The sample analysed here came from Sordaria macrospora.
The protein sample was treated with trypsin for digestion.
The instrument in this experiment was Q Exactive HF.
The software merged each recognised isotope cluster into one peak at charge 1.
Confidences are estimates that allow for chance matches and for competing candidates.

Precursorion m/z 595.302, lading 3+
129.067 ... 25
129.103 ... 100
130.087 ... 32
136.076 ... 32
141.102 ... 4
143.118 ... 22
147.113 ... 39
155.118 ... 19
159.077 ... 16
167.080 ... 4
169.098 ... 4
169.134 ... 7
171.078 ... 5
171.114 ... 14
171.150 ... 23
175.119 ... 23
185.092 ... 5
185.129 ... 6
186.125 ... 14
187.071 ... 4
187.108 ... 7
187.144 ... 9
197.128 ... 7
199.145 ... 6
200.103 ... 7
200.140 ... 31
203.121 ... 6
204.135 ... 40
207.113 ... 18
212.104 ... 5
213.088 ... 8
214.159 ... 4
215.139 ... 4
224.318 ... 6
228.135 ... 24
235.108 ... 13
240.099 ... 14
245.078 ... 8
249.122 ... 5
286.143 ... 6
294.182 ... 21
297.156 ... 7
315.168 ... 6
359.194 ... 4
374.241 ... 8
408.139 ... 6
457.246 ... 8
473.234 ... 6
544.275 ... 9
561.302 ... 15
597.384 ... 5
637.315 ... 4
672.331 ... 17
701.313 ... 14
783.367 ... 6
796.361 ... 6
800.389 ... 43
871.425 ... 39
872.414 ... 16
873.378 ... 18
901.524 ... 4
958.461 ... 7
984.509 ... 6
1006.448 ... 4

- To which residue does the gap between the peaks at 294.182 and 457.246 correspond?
  The distance between the peaks is 163.064, which fits the residue mass of tyrosine (Y), 163.063.

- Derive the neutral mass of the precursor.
  1782.884 Da, from (m/z − 1.00728) × 3.

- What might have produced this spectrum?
  KNTEAQQIAVDEYFK [99%]

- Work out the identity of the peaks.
  y1-H2O (129.103), y1-NH3 (130.087), Imm-Y (136.076), y1 (147.113), y2 (294.182), internal-DEY (408.139), y3 (457.246), b4 (473.234), b5 (544.275), b6 (672.331), y5 (701.313), b7-NH3 (783.367), b7 (800.389), y7 (871.425), b9 (984.509)

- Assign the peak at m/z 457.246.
  Identity of m/z 457.246: y3 - the last 3 residues (YFK), charge 1+.

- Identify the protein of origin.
  Sterol 24-C-methyltransferase (SMACR_01214, A0A8S8ZPV5), residues 42 to 56.

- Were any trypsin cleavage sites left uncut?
  1 in total, after K1.

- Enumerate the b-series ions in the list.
  b4, b5, b6, b7 and b9.